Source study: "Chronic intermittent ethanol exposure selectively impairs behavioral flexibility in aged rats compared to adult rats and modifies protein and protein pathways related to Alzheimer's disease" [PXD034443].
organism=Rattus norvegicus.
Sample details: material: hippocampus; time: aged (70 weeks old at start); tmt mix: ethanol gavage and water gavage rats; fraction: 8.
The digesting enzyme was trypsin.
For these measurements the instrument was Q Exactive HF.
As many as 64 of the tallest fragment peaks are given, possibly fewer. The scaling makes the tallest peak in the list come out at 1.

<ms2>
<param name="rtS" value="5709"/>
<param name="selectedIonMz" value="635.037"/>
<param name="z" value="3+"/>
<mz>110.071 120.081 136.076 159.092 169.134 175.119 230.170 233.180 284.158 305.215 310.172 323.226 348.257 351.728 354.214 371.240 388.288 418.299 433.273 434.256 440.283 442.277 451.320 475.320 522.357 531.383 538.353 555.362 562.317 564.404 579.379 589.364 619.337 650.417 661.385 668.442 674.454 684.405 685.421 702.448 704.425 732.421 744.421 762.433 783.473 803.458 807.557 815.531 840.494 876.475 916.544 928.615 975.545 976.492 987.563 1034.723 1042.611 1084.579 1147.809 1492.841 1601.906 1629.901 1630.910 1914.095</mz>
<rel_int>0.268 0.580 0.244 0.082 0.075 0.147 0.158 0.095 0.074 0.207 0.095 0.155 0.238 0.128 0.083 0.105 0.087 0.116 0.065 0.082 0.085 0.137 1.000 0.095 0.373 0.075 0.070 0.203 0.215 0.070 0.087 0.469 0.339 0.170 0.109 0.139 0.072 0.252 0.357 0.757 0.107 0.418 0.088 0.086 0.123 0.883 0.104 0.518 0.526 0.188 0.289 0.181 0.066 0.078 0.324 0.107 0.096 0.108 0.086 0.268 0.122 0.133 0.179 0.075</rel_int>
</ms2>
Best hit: (+304.21)-QEGLALFGVELAPVR
Match confidence: very strong, 99%
Monoisotopic mass: 1902.0899 Da
Bonds covered: 13 of 14
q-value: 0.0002
Protein match: Pre-B-cell leukemia transcription factor-interacting protein 1 (Pbxip1, A2VD12)
Precursor neutral mass: 1902.089 Da
Interpreted peaks: immonium F 120.081, y1 175.119, intact tag 305.215, y3-NH3 354.214, y3 371.240, b1 433.273, y4 442.277, y5 555.362, b2 562.317, b3 619.337, y6 684.405, a4 704.425, b4 732.421, y7 783.473, b5 803.458, y8 840.494, b6 916.544, y9 987.563